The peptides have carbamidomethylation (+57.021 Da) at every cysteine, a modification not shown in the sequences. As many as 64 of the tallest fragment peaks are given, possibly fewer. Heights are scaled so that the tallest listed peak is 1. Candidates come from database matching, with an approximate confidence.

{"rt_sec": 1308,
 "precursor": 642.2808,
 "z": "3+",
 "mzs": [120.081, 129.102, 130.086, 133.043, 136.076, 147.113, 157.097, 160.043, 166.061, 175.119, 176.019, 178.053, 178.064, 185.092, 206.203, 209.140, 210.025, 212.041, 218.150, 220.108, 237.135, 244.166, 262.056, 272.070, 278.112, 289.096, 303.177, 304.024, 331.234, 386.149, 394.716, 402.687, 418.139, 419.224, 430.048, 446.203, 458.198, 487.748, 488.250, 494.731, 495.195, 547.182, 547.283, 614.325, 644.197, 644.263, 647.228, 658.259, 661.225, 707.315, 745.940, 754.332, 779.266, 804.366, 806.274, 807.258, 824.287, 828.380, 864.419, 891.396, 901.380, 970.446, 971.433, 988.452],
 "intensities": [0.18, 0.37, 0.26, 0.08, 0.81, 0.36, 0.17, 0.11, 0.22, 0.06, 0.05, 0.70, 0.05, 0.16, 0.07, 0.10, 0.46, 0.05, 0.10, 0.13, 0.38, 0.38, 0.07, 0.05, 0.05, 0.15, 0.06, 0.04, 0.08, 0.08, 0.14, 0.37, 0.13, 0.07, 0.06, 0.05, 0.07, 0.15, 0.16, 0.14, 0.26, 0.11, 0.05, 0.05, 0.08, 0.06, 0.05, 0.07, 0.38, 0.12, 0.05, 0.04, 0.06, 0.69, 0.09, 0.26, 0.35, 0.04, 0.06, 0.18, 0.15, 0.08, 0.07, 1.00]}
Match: CQEENYLPSPCQSGQK
Est. probability: 0.99
Other candidates: n/a
Modifications: only the fixed ones
Monoisotopic mass: 1923.8091 Da
Bonds covered: 12 of 15
Observed mass: 1923.821 Da
Order taken from the database: C1-Q2, S13-Q15
Annotated peaks:
129.102 y1-H2O
130.086 y1-NH3
133.043 a1
136.076 imm(Y)
147.113 y1
157.097 int PS-CO
185.092 int PS
272.070 b2-NH3
278.112 int NY
289.096 b2
386.149 int PCQ
402.687 y7 2+
418.139 b3
419.224 y4
446.203 y8 2+
488.250 int NYLP
494.731 y9 2+
547.182 b4
547.283 y5
644.197 b5-NH3
658.259 int PCQSGQ
661.225 b5
707.315 y6
804.366 y7
806.274 b6-H2O
807.258 b6-NH3
824.287 b6
891.396 y8
970.446 y9-H2O
971.433 y9-NH3
988.452 y9

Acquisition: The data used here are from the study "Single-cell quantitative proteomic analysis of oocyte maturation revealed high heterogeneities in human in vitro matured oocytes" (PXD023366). Sample organism: Homo sapiens. Sample details: material: oocyte (single cell); time: germinal vesicle stage; treatment: none (immature). Proteins were digested with trypsin. Mass spectrometer: Q Exactive HF. Fragmentation method: HCD.